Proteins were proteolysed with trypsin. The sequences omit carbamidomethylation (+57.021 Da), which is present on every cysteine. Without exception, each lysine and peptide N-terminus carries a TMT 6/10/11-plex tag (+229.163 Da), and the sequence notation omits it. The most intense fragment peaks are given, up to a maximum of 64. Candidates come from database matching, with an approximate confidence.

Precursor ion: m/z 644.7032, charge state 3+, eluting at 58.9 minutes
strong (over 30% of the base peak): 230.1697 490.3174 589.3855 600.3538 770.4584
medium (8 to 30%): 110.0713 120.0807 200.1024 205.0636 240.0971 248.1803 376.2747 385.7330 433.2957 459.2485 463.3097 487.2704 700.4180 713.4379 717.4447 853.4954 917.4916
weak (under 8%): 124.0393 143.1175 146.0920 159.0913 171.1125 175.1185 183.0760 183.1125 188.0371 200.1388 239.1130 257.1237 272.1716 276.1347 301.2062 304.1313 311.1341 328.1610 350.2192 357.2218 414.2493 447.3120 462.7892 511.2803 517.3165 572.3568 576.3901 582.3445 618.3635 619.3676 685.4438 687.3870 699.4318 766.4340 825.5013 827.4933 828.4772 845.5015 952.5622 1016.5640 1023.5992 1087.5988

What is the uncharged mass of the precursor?
A neutral mass of 1931.088 Da follows from (m/z − 1.00728) × 3.

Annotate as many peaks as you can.
376.2747: y1, 433.2957: y2, 490.3174: y3, 589.3855: y4, 717.4447: y5, 845.5015: y6, 301.2062: b1, 487.2704: b3, 600.3538: b4, 713.4379: b5, 770.4584: b6, 917.4916: b7, 1016.5640: b8, 1087.5988: b9, 572.3568: y4-NH3, 700.4180: y5-NH3, 828.4772: y6-NH3, 582.3445: b4-H2O, 853.4954: b7-CH4SO, 952.5622: b8-CH4SO, 1023.5992: b9-CH4SO, 685.4438: a5, 143.1175: IG-CO internal, 171.1125: IG internal, 200.1024: AQ internal, 205.0636: GM[Oxidation] internal, 257.1237: QQ internal, 304.1313: GM[Oxidation]V internal, 328.1610: AQQ internal, 230.1697: whole tag

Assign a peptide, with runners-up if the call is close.
AGELIGM[Oxidation]VAQQVGGK
ID confidence: high, 99%

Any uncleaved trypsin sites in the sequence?
Count: 0.

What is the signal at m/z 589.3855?
Identity of m/z 589.3855: y4 - the last 4 residues (VGGK), charge 1+.

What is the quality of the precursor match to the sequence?
The mass error is -2.0 ppm, as the calculated m/z is 644.7045.

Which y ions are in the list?
y1, y2, y3, y4, y5 and y6.